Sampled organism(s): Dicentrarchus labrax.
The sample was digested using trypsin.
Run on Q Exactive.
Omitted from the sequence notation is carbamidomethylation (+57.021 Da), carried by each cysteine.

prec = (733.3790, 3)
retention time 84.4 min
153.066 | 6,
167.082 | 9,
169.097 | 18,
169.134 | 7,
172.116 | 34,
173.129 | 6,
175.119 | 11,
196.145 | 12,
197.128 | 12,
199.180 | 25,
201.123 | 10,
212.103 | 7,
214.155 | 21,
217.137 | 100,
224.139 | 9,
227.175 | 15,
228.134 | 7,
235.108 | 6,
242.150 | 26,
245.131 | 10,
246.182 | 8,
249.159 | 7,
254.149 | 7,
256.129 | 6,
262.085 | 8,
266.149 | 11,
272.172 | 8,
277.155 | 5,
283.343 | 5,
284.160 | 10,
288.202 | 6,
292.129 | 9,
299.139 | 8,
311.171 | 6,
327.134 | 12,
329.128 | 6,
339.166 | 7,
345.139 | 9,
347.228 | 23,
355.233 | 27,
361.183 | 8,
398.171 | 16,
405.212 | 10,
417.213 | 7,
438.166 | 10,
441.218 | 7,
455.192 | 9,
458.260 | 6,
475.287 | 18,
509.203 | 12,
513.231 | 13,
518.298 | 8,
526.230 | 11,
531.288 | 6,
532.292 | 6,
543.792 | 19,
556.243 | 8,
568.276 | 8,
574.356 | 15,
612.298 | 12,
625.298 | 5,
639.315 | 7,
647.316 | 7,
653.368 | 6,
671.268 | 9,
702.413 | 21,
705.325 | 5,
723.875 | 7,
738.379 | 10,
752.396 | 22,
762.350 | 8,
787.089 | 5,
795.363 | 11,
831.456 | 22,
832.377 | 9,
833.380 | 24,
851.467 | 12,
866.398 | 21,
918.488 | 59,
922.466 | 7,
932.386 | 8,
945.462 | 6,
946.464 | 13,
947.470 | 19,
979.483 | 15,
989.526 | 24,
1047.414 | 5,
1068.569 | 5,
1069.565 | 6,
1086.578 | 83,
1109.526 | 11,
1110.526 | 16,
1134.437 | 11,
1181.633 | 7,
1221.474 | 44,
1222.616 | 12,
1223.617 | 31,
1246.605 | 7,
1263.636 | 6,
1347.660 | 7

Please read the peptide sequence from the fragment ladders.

Precursor record: m/z 733.3790 | charge 3+ | neutral mass 2197.115 Da.

y series | from C-terminus | start H2O + H+ (19.018):
y2 246.182: +227.164 = a gap consistent with K + V
y3 347.228: +101.046 = T
y4 475.287: +128.059 = Q
y5 574.356: +99.069 = V
y6 702.413: +128.057 = Q
y7 831.456: +129.043 = E
y8 918.488: +87.032 = S
y9 989.526: +71.038 = A
y10 1086.578: +97.052 = P
y11 1246.605: +160.027 = C(+57.02)
y12 1347.660: +101.055 = T
End of the y ladder to MH+: 850.46 = a stretch of undetermined residues

For the b series, read from the N-terminus and start from a proton (1.007):
b2 227.175: +226.168 = maybe L/I + L/I
b3 355.233: +128.058 = Q
b4 518.298: +163.065 = Y
b6 752.396: +234.098 = a gap consistent with A + Y, or F + S, or H + P
b7 851.467: +99.071 = V

From these steps alone: <gap 226.168>QY<gap 234.098>VTCPASEQVQT<gap 227.164>.

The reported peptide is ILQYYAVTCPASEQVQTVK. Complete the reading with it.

226.168: IL, 226.168 by calculation
234.098: YA, 234.100 by calculation
227.164: VK, 227.163 by calculation
Calculated mass 2197.109 Da; observed 2197.115 Da.

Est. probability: 99%
Explained peaks: 199.180 a2 | 227.175 b2 | 246.182 y2 | 256.129 int(PAS) | 329.128 int(CPA) | 345.139 int(SEQ) | 347.228 y3 | 355.233 b3 | 398.171 int(YYA) | 405.212 int(LQY) | 455.192 int(QYY) | 458.260 y4-NH3 | 475.287 y4 | 513.231 int(PASEQ) | 518.298 b4 | 526.230 int(QYYA) | 543.792 y10++ | 568.276 int(LQYY) | 574.356 y5 | 612.298 int(PASEQV) | 702.413 y6 | 752.396 b6 | 831.456 y7 | 851.467 b7 | 918.488 y8 | 989.526 y9 | 1068.569 y10-H2O | 1069.565 y10-H2O iso1 | 1086.578 y10 | 1246.605 y11 | 1347.660 y12
Apparently also in the isolation window: MISSDNFDDYMK (2+), giving 245.131 b2 | 441.218 y3 | 556.243 y4 | 671.268 y5 | 932.386 y7 | 1047.414 y8 | 1134.437 y9 | 1221.474 y10